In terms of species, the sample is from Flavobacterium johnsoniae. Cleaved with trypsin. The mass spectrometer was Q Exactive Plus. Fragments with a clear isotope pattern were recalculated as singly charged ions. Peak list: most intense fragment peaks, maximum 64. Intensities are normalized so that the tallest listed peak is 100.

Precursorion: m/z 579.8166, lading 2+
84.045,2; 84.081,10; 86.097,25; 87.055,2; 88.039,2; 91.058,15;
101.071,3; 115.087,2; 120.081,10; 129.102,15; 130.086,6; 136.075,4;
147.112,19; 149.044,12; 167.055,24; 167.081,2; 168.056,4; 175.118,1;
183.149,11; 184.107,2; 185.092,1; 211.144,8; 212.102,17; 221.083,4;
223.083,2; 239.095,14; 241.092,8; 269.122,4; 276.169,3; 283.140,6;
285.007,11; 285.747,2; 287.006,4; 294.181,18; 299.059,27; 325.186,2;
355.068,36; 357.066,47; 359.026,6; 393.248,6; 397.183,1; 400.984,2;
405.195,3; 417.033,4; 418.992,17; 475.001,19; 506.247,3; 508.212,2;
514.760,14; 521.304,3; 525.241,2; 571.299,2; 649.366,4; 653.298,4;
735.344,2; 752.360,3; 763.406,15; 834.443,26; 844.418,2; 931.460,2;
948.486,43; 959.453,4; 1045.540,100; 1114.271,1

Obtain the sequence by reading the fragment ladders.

Precursor: m/z 579.8166; charge: 2+; neutral mass: 1157.619 Da.

y series, read from the C-terminus, starting from water plus a proton (19.018):
y1 147.112: +128.094 = K
y2 294.181: +147.069 = F
y3 393.248: +99.067 = V
y4 521.304: +128.056 = Q
y5 649.366: +128.062 = Q
y6 763.406: +114.040 = N
y7 834.443: +71.037 = A
y8 948.486: +114.043 = N
y9 1045.540: +97.054 = P
Taking the last y ion from MH+ leaves 113.09 = L/I

From the N-terminus, the b series, with one proton (1.007) as its origin:
b2 211.144: +210.137 = possibly L/I + P
b3 325.186: +114.042 = N

So the match is LPNANQQVFK, and its mass works out to 1157.619 Da. The steps do not tell L from I, so the letters chosen there are not shown by the ladders.

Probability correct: 99%
Explained peaks: [(1045.540, "y9+"), (948.486, "y8+"), (834.443, "y7+"), (86.097, "immonium L/I"), (147.112, "y1+"), (294.181, "y2+"), (212.102, "PN internal"), (763.406, "y6+"), (129.102, "y1-H2O+"), (514.760, "y9-NH3++"), (183.149, "a2+"), (84.081, "immonium K-NH3"), (120.081, "immonium F"), (211.144, "b2+"), (283.140, "PNA internal"), (130.086, "y1-NH3+"), (393.248, "y3+"), (649.366, "y5+"), (653.298, "PNANQQ internal"), (521.304, "y4+"), (101.071, "immonium Q"), (276.169, "y2-H2O+"), (184.107, "PN-CO internal"), (84.045, "immonium Q-NH3"), (87.055, "immonium N"), (571.299, "precursor-NH3++"), (931.460, "y8-NH3+"), (325.186, "b3+"), (525.241, "PNANQ internal"), (397.183, "PNAN internal")]